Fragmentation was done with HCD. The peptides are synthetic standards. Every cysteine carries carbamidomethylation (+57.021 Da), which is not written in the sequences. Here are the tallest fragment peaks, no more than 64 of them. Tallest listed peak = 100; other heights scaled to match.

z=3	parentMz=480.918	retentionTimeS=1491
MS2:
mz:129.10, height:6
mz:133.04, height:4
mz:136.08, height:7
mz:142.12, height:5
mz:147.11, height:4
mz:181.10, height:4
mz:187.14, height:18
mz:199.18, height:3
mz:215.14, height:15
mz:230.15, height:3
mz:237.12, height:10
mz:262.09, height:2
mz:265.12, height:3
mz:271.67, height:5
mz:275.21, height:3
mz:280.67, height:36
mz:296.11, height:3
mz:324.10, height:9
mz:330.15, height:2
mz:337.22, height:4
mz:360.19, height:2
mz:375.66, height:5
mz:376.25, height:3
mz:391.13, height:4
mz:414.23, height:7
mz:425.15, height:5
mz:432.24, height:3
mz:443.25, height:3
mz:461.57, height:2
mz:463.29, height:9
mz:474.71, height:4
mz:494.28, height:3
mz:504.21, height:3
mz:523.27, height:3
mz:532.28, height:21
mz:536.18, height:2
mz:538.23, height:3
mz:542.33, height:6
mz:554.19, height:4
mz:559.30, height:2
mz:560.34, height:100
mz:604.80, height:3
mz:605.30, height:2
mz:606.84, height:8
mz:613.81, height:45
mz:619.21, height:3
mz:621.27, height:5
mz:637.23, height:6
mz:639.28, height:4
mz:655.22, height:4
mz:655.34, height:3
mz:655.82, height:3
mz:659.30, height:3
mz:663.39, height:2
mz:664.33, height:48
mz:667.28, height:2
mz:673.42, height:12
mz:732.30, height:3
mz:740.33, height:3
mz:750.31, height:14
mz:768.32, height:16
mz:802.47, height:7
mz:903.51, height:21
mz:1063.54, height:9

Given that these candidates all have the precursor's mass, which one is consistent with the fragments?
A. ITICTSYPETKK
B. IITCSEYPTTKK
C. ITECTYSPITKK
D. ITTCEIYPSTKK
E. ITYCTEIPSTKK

ITYCTEIPSTKK, candidate E. Count of matched b and y ions: 6 for A, 4 for B, 10 for C, 9 for D and 18 for E.

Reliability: 99%
Identified fragments: 147.11 is y1 | 275.21 is y2 | 376.25 is y3 | 463.29 is y4 | 560.34 is y5 | 280.67 is y5^2 | 673.42 is y6 | 337.22 is y6^2 | 802.47 is y7 | 903.51 is y8 | 1063.54 is y9 | 532.28 is y9^2 | 613.81 is y10^2 | 664.33 is y11^2 | 215.14 is b2 | 538.23 is b4 | 639.28 is b5 | 768.32 is b6 | 129.10 is y1-18 | 542.33 is y5-18 | 271.67 is y5-18^2 | 443.25 is y8-18^2 | 523.27 is y9-18^2 | 604.80 is y10-18^2 | 605.30 is y10-17^2 | 360.19 is b3-18 | 621.27 is b5-18 | 750.31 is b6-18 | 187.14 is a2 | 740.33 is a6 | 230.15 is internal TK | 237.12 is internal TY-28 | 262.09 is internal CT | 265.12 is internal TY | 296.11 is internal YC-28 | 324.10 is internal YC | 391.13 is internal CTE | 414.23 is internal PSTK | 425.15 is internal TYC | 504.21 is internal CTEI | 554.19 is internal YCTE | 133.04 is immonium C(cam) | 136.08 is immonium Y